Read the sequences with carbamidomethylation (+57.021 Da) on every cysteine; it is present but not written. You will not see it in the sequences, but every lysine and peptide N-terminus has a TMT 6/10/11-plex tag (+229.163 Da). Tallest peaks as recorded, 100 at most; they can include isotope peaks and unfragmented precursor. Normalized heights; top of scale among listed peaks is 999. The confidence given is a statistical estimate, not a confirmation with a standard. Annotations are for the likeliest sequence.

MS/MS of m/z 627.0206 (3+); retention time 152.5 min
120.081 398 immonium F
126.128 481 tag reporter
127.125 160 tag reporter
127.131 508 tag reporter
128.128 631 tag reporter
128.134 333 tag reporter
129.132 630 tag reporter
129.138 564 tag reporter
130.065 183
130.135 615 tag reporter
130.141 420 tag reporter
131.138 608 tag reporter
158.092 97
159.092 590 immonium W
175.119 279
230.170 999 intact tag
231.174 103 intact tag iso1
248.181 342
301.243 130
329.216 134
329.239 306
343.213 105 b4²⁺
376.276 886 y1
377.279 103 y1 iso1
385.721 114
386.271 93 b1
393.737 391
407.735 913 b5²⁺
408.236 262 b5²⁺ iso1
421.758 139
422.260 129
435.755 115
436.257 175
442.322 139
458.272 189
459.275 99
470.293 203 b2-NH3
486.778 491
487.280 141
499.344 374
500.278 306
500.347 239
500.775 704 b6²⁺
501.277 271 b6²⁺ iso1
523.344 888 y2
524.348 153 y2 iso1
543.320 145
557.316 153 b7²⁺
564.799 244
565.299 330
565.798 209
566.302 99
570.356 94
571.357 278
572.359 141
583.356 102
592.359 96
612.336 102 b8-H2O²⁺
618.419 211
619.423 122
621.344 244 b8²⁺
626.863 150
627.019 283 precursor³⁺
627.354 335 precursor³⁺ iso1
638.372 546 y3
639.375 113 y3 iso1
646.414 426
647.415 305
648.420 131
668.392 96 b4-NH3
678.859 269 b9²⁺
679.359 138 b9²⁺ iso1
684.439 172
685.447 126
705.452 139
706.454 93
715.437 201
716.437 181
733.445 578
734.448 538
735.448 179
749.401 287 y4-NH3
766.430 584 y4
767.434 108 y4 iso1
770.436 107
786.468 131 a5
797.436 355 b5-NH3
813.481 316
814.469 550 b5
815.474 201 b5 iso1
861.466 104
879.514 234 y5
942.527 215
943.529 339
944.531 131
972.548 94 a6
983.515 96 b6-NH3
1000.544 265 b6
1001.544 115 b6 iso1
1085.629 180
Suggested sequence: RTPTEWIQDFK (confidence 0.99)
PTMs: only the fixed ones | Calculated monoisotopic mass: 1878.0405 Da | Mass error: -0.3 ppm | Share of listed intensity explained: 60% | Bond coverage: 8 of 10 | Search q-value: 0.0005 | Protein: Acyl-coenzyme A thioesterase THEM4 (THEM4, Q5T1C6) | Species: Homo sapiens

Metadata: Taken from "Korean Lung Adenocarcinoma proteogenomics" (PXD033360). In terms of species, the sample is from Homo sapiens. Enzyme: trypsin. Data were collected with HCD fragmentation on Q Exactive.